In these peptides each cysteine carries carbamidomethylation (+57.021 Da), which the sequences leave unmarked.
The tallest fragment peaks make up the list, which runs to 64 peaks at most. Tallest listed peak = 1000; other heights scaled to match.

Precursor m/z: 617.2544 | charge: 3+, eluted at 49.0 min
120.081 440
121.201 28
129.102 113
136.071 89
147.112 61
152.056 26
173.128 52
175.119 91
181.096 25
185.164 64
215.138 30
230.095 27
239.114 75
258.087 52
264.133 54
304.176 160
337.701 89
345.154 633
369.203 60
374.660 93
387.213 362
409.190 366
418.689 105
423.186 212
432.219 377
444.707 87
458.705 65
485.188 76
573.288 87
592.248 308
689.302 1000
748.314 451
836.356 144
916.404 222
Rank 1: RFT(+79.97)PPS(+79.97)PAFPCGGGGGK (confident, 99%)
Mass error: -0.3 ppm
Bond coverage: 7 of 16
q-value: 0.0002
Protein match: Runt-related transcription factor 3 (RUNX3, Q13761)
Location: 12-28
Neutral mass: 1848.741 Da
Interpreted peaks: 147.112: y1; 432.219: y6; 592.248: y7; 689.302: y8; 345.154: y8 2+; 418.689: y9 2+; 304.176: b2; 485.188: b3; 129.102: y1-H2O; 387.213: b3-H3PO4; 748.314: b6-H3PO4; 374.660: b6-H3PO4 2+; 423.186: b7-H3PO4 2+; 916.404: b8-H3PO4; 458.705: b8-H3PO4 2+; 230.095: int. PC-CO; 258.087: int. PC; 120.081: F immonium

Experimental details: In terms of species, the sample is from Homo sapiens. Experimental condition: material: cancer cell line. The digest was prepared with trypsin. Data were collected on Q Exactive Plus.